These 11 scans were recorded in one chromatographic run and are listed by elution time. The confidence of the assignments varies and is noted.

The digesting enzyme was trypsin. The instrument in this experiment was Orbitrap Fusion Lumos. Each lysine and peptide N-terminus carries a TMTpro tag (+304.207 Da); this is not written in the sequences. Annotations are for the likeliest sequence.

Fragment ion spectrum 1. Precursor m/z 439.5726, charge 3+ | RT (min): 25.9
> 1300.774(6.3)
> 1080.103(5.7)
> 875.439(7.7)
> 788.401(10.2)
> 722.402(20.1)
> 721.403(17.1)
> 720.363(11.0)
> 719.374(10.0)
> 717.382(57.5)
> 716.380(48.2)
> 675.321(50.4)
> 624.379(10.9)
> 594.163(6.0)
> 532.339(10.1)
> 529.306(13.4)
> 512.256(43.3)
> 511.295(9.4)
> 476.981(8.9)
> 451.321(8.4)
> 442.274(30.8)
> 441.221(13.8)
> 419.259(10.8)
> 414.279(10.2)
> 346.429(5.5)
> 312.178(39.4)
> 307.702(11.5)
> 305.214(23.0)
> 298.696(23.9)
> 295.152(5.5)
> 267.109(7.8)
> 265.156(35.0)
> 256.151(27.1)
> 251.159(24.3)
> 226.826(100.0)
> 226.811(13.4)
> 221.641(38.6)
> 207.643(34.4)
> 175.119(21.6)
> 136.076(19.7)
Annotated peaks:
175.12 → y1 +R
312.18 → y2 +H
441.22 → y3 +E
512.26 → y4 +A
675.32 → y5 +Y
788.40 → y6 +L
875.44 → y7 +S
442.27 → b1 +H
221.64 → b1^2+
529.31 → b2 +S
265.16 → b2^2+
295.15 → y2-NH3
511.30 → b2-H2O
256.15 → b2-H2O^2+
624.38 → b3-H2O
414.28 → a1
267.11 → internal EH
136.08 → immonium Y
305.21 → tag ion
Possible peptides:
1. HSLYAEHR, 99%
Formula: C52[13C]7H90N16[15N]2O16; Share of listed intensity explained: 49%; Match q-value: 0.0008; Observed mass: 1315.696 Da

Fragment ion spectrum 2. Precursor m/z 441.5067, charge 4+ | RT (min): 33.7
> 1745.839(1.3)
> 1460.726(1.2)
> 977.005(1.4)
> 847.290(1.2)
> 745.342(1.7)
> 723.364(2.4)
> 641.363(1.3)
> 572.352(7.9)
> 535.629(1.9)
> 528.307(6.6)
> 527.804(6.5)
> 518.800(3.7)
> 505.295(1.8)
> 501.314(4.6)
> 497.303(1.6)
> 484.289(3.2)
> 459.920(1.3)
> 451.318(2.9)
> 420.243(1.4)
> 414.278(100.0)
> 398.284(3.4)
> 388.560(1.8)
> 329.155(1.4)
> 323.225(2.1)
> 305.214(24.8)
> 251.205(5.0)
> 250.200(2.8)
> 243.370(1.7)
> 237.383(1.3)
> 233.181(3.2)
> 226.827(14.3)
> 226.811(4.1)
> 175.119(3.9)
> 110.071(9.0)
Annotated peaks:
175.12 → y1 +R
501.31 → y4 +NIV
572.35 → y5 +A
420.24 → b1 +D
484.29 → b3^2+ +DK
527.80 → b4^2+ +S
518.80 → b4-H2O^2+
110.07 → immonium H
305.21 → tag ion
528.31 → b4^2+ 13C
Possible peptides:
1. DDKSHANIVR, 99%
Formula: C63[13C]14H129N19[15N]4O23; Share of listed intensity explained: 31%; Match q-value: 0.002; Observed mass: 1761.998 Da

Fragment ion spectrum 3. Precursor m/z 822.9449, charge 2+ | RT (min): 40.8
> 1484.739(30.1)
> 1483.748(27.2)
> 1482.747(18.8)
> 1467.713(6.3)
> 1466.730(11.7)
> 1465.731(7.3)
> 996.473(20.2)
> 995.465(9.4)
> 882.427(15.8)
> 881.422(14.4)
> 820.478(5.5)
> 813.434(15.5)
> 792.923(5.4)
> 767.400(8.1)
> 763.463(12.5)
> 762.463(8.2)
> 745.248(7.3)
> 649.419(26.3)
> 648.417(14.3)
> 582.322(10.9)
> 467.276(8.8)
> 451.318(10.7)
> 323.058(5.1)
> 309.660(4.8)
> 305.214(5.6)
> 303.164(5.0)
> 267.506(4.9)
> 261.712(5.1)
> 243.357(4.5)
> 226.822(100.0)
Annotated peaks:
451.32 → y1 +K
649.42 → y3 +PT
763.46 → y4 +N
582.32 → b2 +YN
767.40 → b4 +AN
882.43 → b5 +D
996.47 → b6 +N
305.21 → tag ion
Possible peptides:
1. YNANDNPTK, 99%
Formula: C59[13C]14H115N15[15N]4O23; Share of listed intensity explained: 26%; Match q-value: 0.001; Observed mass: 1643.875 Da

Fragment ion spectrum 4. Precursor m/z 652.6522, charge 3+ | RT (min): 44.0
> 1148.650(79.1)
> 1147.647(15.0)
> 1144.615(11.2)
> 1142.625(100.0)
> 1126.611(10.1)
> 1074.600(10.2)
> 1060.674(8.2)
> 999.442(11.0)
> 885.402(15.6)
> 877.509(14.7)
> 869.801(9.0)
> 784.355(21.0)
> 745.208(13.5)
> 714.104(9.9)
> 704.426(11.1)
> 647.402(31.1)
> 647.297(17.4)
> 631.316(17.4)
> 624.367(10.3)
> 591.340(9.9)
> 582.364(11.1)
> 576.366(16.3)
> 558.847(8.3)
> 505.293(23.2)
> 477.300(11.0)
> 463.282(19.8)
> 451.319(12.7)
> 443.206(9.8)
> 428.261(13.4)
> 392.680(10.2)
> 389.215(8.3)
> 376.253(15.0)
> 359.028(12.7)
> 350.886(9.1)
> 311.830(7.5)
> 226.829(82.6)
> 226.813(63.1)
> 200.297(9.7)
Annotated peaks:
389.22 → y3 +VDR
647.30 → y5 +EE
784.36 → y6 +H
392.68 → y6^2+
885.40 → y7 +T
443.21 → y7^2+
999.44 → y8 +N
376.25 → b1 +A
463.28 → b2 +S
576.37 → b3 +L
647.40 → b4 +A
631.32 → p-CH4SO^3+
Possible peptides:
1. ASLAM(+15.99)YNTHEEVDR, 65%
2. ASIAM(+15.99)YNTHEEVDR, 35%
The I/L forms fit the peaks equally well.
Observed mass: 1954.935 Da

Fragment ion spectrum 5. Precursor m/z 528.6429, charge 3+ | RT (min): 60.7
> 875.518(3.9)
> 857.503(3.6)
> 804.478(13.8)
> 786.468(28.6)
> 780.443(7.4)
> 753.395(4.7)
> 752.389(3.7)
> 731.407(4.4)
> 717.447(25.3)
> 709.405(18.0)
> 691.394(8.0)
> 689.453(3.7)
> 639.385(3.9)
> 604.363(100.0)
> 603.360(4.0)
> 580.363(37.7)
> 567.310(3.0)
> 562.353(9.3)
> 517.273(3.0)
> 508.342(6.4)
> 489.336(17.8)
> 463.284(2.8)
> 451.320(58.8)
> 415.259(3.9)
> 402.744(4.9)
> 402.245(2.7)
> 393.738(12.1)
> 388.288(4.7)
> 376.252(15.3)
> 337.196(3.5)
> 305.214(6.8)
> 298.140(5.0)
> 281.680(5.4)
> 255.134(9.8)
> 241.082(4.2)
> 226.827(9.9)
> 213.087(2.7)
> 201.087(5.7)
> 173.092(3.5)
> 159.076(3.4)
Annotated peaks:
451.32 → y1 +K
580.36 → y2 +E
709.41 → y3 +E
780.44 → y4 +A
376.25 → b1 +A
489.34 → b2 +L
604.36 → b3 +D
717.45 → b4 +L
804.48 → b5 +S
875.52 → b6 +A
562.35 → y2-H2O
281.68 → y2-H2O^2+
691.39 → y3-H2O
786.47 → b5-H2O
857.50 → b6-H2O
689.45 → a4
159.08 → internal SA
173.09 → internal AE-CO
201.09 → internal AE
305.21 → tag ion
Possible peptides:
1. ALDLSAEEK, 99%
Formula: C57[13C]14H120N12[15N]4O23; Share of listed intensity explained: 79%; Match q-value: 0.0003; Observed mass: 1582.907 Da
Another precursor seems to contribute: FDQGVTIDQVR [z=3] - y3 402.25, y4 517.27, b2 567.31, y6 731.41, b4 752.39

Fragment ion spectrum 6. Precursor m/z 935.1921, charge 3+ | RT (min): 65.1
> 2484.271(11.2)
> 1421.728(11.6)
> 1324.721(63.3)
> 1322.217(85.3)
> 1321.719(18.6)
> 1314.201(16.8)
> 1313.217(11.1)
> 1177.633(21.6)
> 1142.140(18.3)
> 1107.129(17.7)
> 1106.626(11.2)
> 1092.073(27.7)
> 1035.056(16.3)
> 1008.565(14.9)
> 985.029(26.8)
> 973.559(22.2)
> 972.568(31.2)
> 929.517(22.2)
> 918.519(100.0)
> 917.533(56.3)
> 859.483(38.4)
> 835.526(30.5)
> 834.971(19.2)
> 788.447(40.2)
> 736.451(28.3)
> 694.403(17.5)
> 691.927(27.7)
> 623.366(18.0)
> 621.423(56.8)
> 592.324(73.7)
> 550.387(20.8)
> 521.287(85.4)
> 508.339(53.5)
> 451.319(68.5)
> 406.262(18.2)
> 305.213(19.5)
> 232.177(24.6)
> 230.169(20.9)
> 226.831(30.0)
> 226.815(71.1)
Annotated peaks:
451.32 → y1 +K
550.39 → y2 +V
621.42 → y3 +A
736.45 → y4 +D
835.53 → y5 +V
691.93 → y7^2+ +KD
834.97 → y10^2+ +GND
1008.57 → y13^2+ +ALY
1106.63 → y15^2+ +PV
1142.14 → y16^2+ +A
406.26 → b1 +T
521.29 → b2 +D
592.32 → b3 +A
788.45 → b5 +PV
859.48 → b6 +A
972.57 → b7 +L
1421.73 → b11
985.03 → b13^2+ +KD
1092.07 → b15^2+ +VD
929.52 → p-NH3^3+
305.21 → tag ion
1107.13 → y15^2+ 13C
Possible peptides:
1. TDAPVALYGNDKDVDAVK, 99%
Formula: C106[13C]21H206N24[15N]6O39; Share of listed intensity explained: 52%; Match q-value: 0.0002; Observed mass: 2802.554 Da

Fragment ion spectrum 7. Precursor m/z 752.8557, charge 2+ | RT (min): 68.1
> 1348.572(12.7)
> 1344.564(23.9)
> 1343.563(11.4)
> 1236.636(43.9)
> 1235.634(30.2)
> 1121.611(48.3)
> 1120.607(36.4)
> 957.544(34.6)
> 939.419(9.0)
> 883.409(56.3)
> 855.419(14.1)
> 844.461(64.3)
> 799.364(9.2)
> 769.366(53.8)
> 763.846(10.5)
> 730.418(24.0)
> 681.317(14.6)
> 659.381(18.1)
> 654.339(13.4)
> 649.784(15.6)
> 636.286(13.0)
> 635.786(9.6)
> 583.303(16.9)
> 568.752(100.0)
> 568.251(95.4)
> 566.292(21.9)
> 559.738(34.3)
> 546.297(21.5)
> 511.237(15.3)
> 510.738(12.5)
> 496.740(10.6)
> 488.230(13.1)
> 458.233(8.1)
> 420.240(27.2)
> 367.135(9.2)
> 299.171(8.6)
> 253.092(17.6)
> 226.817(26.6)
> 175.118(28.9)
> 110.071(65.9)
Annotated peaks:
175.12 → y1 +R
566.29 → y4 +LYD
681.32 → y5 +D
939.42 → b5
Possible peptides:
1. WMSDDLYDR, 90%
Formula: C60[13C]7H98N14[15N]2O21S; Share of listed intensity explained: 7%; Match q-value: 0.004; Observed mass: 1503.697 Da
Another precursor seems to contribute: DYADNHDYINALANSVR [z=3] - y5 546.30, b2 583.30, b3 654.34, y6 659.38, y7 730.42, b4 769.37, y8 844.46, b5 883.41, y9 957.54, y10 1120.61, y11 1235.63

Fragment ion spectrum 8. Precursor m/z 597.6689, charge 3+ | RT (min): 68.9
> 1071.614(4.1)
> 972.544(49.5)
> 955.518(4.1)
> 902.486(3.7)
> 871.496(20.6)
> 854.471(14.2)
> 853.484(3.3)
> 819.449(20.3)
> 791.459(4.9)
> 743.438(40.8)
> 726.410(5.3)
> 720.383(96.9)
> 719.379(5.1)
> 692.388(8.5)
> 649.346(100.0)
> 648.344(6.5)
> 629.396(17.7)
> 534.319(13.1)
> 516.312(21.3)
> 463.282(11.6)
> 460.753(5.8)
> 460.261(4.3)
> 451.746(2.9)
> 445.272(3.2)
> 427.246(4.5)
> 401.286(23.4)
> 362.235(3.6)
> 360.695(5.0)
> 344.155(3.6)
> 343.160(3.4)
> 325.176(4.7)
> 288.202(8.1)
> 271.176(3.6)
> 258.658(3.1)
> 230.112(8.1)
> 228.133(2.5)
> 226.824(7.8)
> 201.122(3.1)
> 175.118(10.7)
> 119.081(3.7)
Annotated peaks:
175.12 → y1 +R
288.20 → y2 +I
401.29 → y3 +I
516.31 → y4 +D
258.66 → y4^2+
629.40 → y5 +L
743.44 → y6 +N
871.50 → y7 +Q
972.54 → y8 +T
1071.61 → y9 +V
362.24 → b1 +G
463.28 → b2 +T
534.32 → b3 +A
649.35 → b4 +D
720.38 → b5 +A
819.45 → b6 +V
271.18 → y2-NH3
726.41 → y6-NH3
853.48 → y7-H2O
854.47 → y7-NH3
427.25 → y7-H2O^2+
955.52 → y8-NH3
445.27 → b2-H2O
902.49 → b7-H2O
692.39 → a5
791.46 → a6
201.12 → internal VT
228.13 → internal NL
230.11 → internal TQ
343.16 → internal NLD
344.16 → internal TQN
Possible peptides:
1. GTADAVTQNLDIIR, 99%
Formula: C70[13C]7H132N20[15N]2O26; Share of listed intensity explained: 92%; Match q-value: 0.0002; Observed mass: 1789.985 Da

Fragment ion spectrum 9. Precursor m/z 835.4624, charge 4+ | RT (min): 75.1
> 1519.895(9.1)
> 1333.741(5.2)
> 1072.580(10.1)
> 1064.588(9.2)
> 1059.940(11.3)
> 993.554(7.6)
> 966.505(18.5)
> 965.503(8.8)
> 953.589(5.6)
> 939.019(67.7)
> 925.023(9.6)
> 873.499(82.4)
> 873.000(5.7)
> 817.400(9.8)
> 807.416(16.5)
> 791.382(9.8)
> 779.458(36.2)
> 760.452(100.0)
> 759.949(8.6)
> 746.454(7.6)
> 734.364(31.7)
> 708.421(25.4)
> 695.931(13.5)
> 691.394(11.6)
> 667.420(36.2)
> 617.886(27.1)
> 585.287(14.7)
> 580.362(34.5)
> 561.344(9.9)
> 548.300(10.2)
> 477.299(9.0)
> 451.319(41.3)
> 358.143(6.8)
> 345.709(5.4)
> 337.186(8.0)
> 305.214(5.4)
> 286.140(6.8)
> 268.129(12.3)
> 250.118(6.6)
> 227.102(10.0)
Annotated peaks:
451.32 → y1 +K
580.36 → y2 +E
708.42 → y3 +Q
779.46 → y4 +A
993.55 → y6 +DV
1064.59 → y7 +A
953.59 → b3 +SEK
477.30 → b3^2+
561.34 → b5^2+ +PA
617.89 → b6^2+ +I
667.42 → b7^2+ +V
695.93 → b8^2+ +G
1519.90 → b9 +E
760.45 → b9^2+
873.50 → b11^2+ +PE
939.02 → b12^2+ +M
691.39 → y3-NH3
345.71 → y3-H2O^2+
1072.58 → b15-H2O^2+
227.10 → internal EP
268.13 → internal VGE-H2O
286.14 → internal VGE
358.14 → internal PEM
585.29 → internal PSTIAD
305.21 → tag ion
Possible peptides:
1. SEKPAIVGEPEMPSTIADVAQEK, 99%
Formula: C128[13C]21H247N29[15N]6O47S; Share of listed intensity explained: 78%; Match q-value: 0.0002; Observed mass: 3337.820 Da

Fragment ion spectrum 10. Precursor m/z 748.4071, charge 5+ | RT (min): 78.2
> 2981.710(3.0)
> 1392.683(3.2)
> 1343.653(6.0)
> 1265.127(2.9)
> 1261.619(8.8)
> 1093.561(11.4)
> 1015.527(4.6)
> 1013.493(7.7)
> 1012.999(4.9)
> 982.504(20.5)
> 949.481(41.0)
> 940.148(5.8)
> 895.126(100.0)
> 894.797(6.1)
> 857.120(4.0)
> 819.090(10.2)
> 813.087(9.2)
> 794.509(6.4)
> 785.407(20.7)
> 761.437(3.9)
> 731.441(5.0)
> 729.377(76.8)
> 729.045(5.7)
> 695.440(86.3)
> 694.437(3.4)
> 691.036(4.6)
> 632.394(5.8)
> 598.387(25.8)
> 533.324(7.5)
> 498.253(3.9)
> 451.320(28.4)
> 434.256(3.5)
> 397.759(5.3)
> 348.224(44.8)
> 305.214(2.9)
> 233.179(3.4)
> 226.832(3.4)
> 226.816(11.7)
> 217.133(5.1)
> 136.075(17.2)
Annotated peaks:
451.32 → y1 +K
598.39 → y2 +F
695.44 → y3 +P
348.22 → y3^2+
794.51 → y4 +V
397.76 → y4^2+
434.26 → b1 +E
533.32 → b2 +V
632.39 → b3 +V
761.44 → b4 +E
729.05 → b13^3+
894.80 → b18^3+
498.25 → internal PATLD
136.08 → immonium Y
305.21 → tag ion
Possible peptides:
1. EVVEQEYRDQGKDPATLDYVVPFK, 90%
Formula: C151[13C]21H268N34[15N]6O51; Share of listed intensity explained: 40%; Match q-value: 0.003; Observed mass: 3736.999 Da

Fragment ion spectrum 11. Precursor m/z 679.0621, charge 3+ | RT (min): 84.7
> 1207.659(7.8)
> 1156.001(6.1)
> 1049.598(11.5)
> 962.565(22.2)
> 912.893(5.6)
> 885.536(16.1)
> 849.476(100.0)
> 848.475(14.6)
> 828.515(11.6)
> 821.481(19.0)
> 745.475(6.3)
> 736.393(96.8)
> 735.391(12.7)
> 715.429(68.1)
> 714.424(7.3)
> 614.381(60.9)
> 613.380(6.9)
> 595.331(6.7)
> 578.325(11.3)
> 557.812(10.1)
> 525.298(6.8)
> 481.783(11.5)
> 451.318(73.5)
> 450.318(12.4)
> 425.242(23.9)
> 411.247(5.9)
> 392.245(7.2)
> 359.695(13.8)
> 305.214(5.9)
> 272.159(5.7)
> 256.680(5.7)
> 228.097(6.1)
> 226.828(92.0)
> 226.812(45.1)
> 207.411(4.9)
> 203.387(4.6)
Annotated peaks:
451.32 → y1 +K
614.38 → y2 +Y
715.43 → y3 +T
828.52 → y4 +I
885.54 → y5 +G
392.25 → b1 +S
578.33 → b2 +W
736.39 → b4 +TG
849.48 → b5 +L
962.57 → b6 +I
1049.60 → b7 +S
1207.66 → b9 +TG
821.48 → a5
272.16 → internal TGL
305.21 → tag ion
Possible peptides:
1. SWTGLISTGITYK, 99%
Formula: C82[13C]14H153N17[15N]4O26; Share of listed intensity explained: 63%; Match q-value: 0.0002; Observed mass: 2034.164 Da